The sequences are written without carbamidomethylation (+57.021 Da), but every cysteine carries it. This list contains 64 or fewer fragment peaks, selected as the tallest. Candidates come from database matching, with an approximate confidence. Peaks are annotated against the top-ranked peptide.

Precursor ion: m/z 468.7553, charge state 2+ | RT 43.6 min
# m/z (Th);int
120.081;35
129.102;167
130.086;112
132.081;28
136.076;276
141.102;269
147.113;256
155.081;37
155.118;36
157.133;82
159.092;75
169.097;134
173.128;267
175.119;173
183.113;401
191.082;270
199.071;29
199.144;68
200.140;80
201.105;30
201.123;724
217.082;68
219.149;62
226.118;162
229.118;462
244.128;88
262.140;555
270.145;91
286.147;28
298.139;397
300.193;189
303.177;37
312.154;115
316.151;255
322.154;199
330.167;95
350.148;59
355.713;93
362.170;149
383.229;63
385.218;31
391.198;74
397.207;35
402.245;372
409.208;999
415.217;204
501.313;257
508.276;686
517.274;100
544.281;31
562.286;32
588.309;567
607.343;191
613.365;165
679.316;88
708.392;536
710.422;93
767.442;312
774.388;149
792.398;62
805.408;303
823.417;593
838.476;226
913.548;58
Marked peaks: y1 +K = 147.113; y2 +D = 262.140; y3 +F = 409.208; y4 +V = 508.276; y5 +V = 607.343; y6 +T = 708.392; y7 +D = 823.417; b2 +ID = 229.118; b3 +T = 330.167; y1-H2O = 129.102; y1-NH3 = 130.086; y2-H2O = 244.128; y3-H2O = 391.198; y7-H2O = 805.408; b3-H2O = 312.154; a2 = 201.123; internal DT-H2O = 199.071; internal VV = 199.144; internal DT = 217.082; internal DTV-H2O = 298.139; internal TVV = 300.193; internal DTV = 316.151; internal VFD = 362.170; internal DTVV = 415.217; imm(F) = 120.081
Sequence: IDTVVFDK
Estimated probability: 0.99
Mods: none
Chemical formula: C43H69N9O14
Calculated mass: 935.4964 Da
Share of listed intensity explained: 57%
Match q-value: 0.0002
Measured neutral mass: 935.496 Da
Likely co-fragmented peptide: YWADNLR, charge 2, m/z 469.23; its peaks: y1 = 175.119; b2 = 350.148; y3 = 402.245; y4 = 517.274; y5 = 588.309; y6 = 774.388

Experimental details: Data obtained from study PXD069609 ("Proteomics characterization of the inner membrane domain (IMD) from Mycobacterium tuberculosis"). The sample material stems from Mycobacterium tuberculosis TBR27. The sample: material: inner membrane domain fraction; medium: Middlebrook 7H9 with OADC. Proteins were digested with trypsin. Instrument of acquisition: Q Exactive.